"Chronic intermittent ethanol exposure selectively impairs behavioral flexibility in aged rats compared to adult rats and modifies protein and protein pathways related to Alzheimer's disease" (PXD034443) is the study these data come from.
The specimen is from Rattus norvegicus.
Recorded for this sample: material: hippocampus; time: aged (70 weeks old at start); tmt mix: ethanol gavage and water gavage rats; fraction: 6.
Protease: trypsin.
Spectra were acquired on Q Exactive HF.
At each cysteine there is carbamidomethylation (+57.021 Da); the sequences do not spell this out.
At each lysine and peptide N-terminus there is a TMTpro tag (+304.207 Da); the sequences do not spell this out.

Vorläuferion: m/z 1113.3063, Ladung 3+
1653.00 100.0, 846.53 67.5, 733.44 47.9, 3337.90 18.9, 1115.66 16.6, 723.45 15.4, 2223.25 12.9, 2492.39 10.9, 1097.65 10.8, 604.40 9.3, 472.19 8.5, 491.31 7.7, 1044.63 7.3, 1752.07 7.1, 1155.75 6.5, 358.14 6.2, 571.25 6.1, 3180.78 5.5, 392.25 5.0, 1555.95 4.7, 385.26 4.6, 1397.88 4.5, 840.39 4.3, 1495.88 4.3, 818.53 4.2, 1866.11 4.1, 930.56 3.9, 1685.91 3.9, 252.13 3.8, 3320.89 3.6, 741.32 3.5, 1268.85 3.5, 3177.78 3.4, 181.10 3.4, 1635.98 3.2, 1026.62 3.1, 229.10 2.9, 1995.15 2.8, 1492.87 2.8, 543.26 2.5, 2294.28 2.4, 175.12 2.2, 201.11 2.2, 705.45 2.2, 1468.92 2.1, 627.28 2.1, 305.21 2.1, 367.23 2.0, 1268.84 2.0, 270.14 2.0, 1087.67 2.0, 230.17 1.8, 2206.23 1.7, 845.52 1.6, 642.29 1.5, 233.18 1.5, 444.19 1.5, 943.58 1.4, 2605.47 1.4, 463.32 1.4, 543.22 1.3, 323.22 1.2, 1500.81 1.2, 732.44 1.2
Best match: SVIEIPTAPMENVPSAEIKPQIPIR (confidence 0.99)
Modified residues: only the fixed ones
Molecular formula: C138[13C]14H255N33[15N]4O43S
Bonds covered: 20 of 24
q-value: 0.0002
Residues whose order the peaks leave open: P9-M10, P20-I22, P23-I24
Ions assigned:
ion	m/z
y1 +R	175.12
y3 +PI	385.26
y6 +PQI	723.45
y7 +K	1155.75
y8 +I	1268.84
y9 +E	1397.88
y10 +A	1468.92
y11 +S	1555.95
y12 +P	1653.00
y13 +V	1752.07
y14 +N	1866.11
y15 +E	1995.15
y17 +PM	2223.25
y18 +A	2294.28
y20 +PT	2492.39
y21 +I	2605.47
b1 +S	392.25
b2 +V	491.31
b3 +I	604.40
b4 +E	733.44
b5 +I	846.53
b6 +P	943.58
b7 +T	1044.63
b8 +A	1115.66
b13	1685.91
y12-NH3	1635.98
y17-NH3	2206.23
b7-H2O	1026.62
b8-H2O	1097.65
a2	463.32
a4	705.45
a5	818.53
a8	1087.67
prec	3337.90
internal PM-CO	201.11
internal PM	229.10
internal PTA-H2O	252.13
internal PTA	270.14
internal PME	358.14
internal PMEN	472.19
internal PMENV	571.25
internal PTAPME	627.28
internal PSAEIK	930.56
whole tag	305.21